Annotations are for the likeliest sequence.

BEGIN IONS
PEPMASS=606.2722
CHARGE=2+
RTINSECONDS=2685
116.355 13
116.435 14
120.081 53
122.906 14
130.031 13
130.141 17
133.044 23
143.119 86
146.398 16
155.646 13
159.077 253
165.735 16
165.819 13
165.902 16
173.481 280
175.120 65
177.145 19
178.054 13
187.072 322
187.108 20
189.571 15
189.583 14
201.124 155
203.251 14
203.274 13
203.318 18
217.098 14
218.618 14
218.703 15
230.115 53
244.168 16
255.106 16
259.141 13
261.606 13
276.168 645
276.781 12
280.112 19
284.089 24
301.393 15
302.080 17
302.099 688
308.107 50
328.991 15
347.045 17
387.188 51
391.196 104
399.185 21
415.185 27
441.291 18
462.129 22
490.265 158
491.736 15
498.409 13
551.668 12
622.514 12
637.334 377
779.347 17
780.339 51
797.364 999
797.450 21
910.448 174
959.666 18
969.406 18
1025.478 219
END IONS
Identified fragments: 120.081 imm F, 133.044 imm C(cam), 159.077 a2, 175.120 y1, 187.072 b2, 259.141 y2-NH3, 276.168 y2, 280.112 internal C[Carbamidomethyl]F-CO, 284.089 b3-H2O, 302.099 b3, 308.107 internal C[Carbamidomethyl]F, 387.188 a4, 391.196 y3, 399.185 y6^2+, 415.185 b4, 490.265 y4, 637.334 y5, 779.347 y6-H2O, 780.339 y6-NH3, 797.364 y6, 910.448 y7, 1025.478 y8
Peptide matches:
#1 DADIC[Carbamidomethyl]FVDTR, probability 99%
Formula: C50H78N14O19S
Calculated monoisotopic mass: 1210.5288 Da
Mass error: +0.8 ppm
Backbone bonds with an ion: 8 of 9
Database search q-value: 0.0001
Protein: Pyridine nucleotide-disulfide oxidoreductase (DVU_3212, Q726E1)
Position in protein: 481-490
Protein's organism: Nitratidesulfovibrio vulgaris
Precursor neutral mass: 1210.530 Da
Order not shown by the fragments: D1-A2

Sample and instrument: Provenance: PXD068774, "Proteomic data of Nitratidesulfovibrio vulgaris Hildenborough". Species: Nitratidesulfovibrio vulgaris str. Hildenborough. Sample conditions: strain: Hildenborough DSM 644; material: whole cell pellet; treatment: no sulfamethoxazole; dose: 0 µM; medium: hydrogen, acetate, sulfate; time: day 31, late stationary phase; extract: tryptic digest of crude extract. Proteins were digested with trypsin. Run on Orbitrap Fusion, fragmented with HCD.